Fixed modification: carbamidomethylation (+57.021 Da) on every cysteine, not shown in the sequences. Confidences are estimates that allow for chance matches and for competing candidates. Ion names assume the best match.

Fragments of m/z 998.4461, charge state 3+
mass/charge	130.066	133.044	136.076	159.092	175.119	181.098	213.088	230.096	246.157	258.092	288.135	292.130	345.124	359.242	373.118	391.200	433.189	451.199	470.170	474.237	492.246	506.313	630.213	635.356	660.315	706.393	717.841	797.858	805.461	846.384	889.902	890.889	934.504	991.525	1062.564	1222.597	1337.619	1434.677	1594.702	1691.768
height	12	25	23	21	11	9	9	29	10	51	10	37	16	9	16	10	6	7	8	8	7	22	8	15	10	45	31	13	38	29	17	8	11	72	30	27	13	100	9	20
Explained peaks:
y1 175.119
y2 246.157
y3 359.242
y4 506.313
y5 635.356
y6 706.393
y7 805.461
y8 934.504
y9 991.525
y10 1062.564
y11 1222.597
y12 1337.619
y13 1434.677
y13²⁺ 717.841
y14 1594.702
y14²⁺ 797.858
y15 1691.768
y15²⁺ 846.384
y16²⁺ 889.902
b2 292.130
b3 391.200
b4 492.246
b4-H2O 474.237
b5-H2O 660.315
internal PD 213.088
internal PC-CO 230.096
internal PC 258.092
internal TW 288.135
internal SPC 345.124
internal CPD 373.118
internal TWY-H2O 433.189
internal TWY 451.199
internal PCPD 470.170
immonium C(cam) 133.044
immonium Y 136.076
immonium W 159.092
Proposed sequence: YQVTWYTSWSPCPDCAGEVAEFLAR (99%)
Elemental formula: C135H189N33O41S2 | Calculated monoisotopic mass: 2992.3160 Da | Precursor mass error: +0.2 ppm | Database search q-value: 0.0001 | Protein's organism: Homo sapiens | Precursor neutral mass: 2992.316 Da

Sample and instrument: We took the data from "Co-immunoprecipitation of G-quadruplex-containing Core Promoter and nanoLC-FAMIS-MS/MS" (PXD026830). Species sampled: Homo sapiens. Recorded for this sample: strain: HEK293T; material: nuclear extract; extract: pull-down with biotinylated G4-containing core promoter DNA; treatment: vehicle (DMSO). Cleavage enzyme: trypsin. The instrument in this experiment was Orbitrap Exploris 480; ions were fragmented by HCD.